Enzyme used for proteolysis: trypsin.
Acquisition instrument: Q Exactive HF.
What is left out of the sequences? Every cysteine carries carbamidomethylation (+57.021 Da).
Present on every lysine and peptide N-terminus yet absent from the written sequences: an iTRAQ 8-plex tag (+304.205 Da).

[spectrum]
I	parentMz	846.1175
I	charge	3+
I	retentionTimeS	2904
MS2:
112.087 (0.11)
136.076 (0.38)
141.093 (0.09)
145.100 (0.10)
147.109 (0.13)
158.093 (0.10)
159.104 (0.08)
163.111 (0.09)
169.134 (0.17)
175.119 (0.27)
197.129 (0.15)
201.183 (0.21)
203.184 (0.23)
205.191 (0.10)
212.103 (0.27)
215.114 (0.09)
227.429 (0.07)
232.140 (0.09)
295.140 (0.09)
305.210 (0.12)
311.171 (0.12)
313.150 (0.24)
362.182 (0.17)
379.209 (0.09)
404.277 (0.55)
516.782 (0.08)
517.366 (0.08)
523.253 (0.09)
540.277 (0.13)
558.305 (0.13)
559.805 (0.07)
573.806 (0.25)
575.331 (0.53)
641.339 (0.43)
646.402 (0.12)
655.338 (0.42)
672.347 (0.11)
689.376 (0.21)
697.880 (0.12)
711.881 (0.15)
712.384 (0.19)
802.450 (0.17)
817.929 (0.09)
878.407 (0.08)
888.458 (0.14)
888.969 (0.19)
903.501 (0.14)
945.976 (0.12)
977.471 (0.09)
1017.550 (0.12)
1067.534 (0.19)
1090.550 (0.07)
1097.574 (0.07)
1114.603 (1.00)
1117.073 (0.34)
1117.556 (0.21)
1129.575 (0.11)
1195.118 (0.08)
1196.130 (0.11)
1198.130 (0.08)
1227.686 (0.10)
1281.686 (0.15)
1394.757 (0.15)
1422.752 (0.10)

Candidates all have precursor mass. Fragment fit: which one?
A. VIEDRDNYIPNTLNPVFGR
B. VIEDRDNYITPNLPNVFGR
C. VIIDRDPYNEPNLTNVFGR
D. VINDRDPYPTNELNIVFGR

Option A, VIEDRDNYIPNTLNPVFGR. Count the b and y ions that match: 20 for A, 17 for B, 7 for C and 9 for D.

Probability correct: 0.99
Assignments: y1 at 175.119 | y2 at 232.140 | y3 at 379.209 | y5 at 575.331 | y6 at 689.376 | y7 at 802.450 | y8 at 903.501 | y9 at 1017.550 | y10 at 1114.603 | y11 at 1227.686 | y15^2+ at 888.458 | y16^2+ at 945.976 | b1 at 404.277 | b2 at 517.366 | b3 at 646.402 | b6^2+ at 516.782 | b7^2+ at 573.806 | b8^2+ at 655.338 | b9 at 1422.752 | b9^2+ at 711.881 | y1-NH3 at 158.093 | y2-NH3 at 215.114 | y3-NH3 at 362.182 | y5-NH3 at 558.305 | y6-NH3 at 672.347 | y10-NH3 at 1097.574 | b7-NH3 at 1129.575 | a9 at 1394.757 | internal PV-CO at 169.134 | internal PV at 197.129 | internal PN at 212.103 | internal PNT-H2O at 295.140 | internal NPV at 311.171 | internal PNT at 313.150 | internal PNTLN at 540.277 | immonium R-NH3 at 112.087 | immonium Y at 136.076 | b9^2+ isotope at 712.384